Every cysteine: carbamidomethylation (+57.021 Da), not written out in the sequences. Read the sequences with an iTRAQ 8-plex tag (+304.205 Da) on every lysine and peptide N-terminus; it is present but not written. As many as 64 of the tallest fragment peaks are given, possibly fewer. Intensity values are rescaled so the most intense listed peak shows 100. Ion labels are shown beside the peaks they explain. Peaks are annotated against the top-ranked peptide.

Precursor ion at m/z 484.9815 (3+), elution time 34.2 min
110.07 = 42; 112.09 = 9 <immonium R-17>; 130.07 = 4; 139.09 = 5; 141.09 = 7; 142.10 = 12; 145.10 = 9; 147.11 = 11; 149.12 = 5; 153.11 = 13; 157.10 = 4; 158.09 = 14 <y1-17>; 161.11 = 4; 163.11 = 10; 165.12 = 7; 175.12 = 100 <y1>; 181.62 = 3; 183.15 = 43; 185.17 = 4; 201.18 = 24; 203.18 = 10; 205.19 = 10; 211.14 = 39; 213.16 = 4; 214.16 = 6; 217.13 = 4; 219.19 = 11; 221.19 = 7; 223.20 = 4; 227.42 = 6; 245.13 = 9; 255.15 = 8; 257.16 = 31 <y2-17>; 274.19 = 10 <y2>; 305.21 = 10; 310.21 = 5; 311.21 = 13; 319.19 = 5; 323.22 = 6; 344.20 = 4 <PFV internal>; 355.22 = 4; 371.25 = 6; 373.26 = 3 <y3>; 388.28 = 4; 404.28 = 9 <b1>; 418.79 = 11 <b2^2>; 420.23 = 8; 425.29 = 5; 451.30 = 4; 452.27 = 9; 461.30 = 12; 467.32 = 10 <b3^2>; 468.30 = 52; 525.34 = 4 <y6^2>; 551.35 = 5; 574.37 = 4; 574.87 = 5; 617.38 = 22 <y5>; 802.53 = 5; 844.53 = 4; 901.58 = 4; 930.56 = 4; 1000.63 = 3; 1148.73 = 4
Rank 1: VKPFVVR
ID confidence: 0.90
Mods: only the fixed ones
Monoisotopic mass: 1451.9438 Da
Share of listed intensity explained: 31%
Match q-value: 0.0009
Residues whose order the peaks leave open: none

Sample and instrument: Sample source (organism): Capra hircus. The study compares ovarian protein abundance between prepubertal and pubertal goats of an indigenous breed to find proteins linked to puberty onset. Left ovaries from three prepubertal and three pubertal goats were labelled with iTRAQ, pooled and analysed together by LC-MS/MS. Recorded for this sample: strain: Anhui white goat; material: ovary; itraq mix: prepubertal and pubertal ovaries. The protease here was trypsin. The instrument used was Q Exactive HF.